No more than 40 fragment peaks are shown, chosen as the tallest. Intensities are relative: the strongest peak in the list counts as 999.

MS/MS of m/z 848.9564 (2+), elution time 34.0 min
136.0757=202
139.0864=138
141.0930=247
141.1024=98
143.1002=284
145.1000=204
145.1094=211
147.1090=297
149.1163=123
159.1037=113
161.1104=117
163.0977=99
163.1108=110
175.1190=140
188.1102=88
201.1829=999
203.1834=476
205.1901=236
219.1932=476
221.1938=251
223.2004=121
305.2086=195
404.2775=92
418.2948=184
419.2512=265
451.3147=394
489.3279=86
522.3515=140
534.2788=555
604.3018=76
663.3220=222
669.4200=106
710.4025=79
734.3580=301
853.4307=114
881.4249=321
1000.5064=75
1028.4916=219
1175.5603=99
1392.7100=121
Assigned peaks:
b2 534.2788
y1 451.3147
b5 881.4249
b4 734.3580
b1 419.2512
b3 663.3220
b6 1028.4916
tag ion 305.2086
y2 522.3515
a5 853.4307
y3 669.4200
b7 1175.5603
Ranking:
- [iTRAQ8plex]-NDEAFFFAK[iTRAQ8plex] (near certain, 99%)
Molecular formula: C66[13C]14H117N17[15N]2O21; Monoisotopic mass: 1695.9082 Da; Precursor error: -5.9 ppm; Intensity explained: 34%; Precursor neutral mass: 1695.898 Da; Residues the ladder does not order: none

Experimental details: Sample source (organism): Microcystis aeruginosa. Sample details: strain: FACHB-905; material: cells; medium: BG-11 with varied phosphorus; time: 7 days; mixed conditions: phosphorus 5.4 mg/L (2 replicates), 0.054 mg/L (3 replicates), 0 mg/L (3 replicates); fraction: SCX fraction 7. Proteins were subjected to digestion with trypsin. The peptide ions were fragmented by HCD; the mass spectrometer was Q Exactive HF.